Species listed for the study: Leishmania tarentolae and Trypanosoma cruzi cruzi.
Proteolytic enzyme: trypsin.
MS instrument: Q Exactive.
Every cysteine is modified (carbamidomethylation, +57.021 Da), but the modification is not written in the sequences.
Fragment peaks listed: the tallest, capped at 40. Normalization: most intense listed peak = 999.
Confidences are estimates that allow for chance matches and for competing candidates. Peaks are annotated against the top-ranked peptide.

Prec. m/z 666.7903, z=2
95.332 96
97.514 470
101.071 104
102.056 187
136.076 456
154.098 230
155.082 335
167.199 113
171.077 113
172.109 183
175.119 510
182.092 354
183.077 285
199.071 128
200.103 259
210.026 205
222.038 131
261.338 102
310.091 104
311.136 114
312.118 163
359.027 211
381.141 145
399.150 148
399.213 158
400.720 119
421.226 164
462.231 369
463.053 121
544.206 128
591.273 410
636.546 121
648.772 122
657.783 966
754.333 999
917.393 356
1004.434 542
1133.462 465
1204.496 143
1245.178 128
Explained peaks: 175.119 = y1, 462.231 = y4, 591.273 = y5, 754.333 = y6, 917.393 = y7, 1004.434 = y8, 1133.462 = y9, 1204.496 = y10, 200.103 = b2, 182.092 = b2-H2O, 183.077 = b2-NH3, 311.136 = b3-H2O, 312.118 = b3-NH3, 399.150 = b4-NH3, 101.071 = a1, 172.109 = a2, 657.783 = parent-H2O++, 102.056 = imm E, 136.076 = imm Y
Best hit: QAESYYESAER
ID confidence: 99%
Chemical formula: C56H81N15O23
Share of listed intensity explained: 67%
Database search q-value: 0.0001
Observed mass: 1331.566 Da
Residues the ladder does not order: S8-E10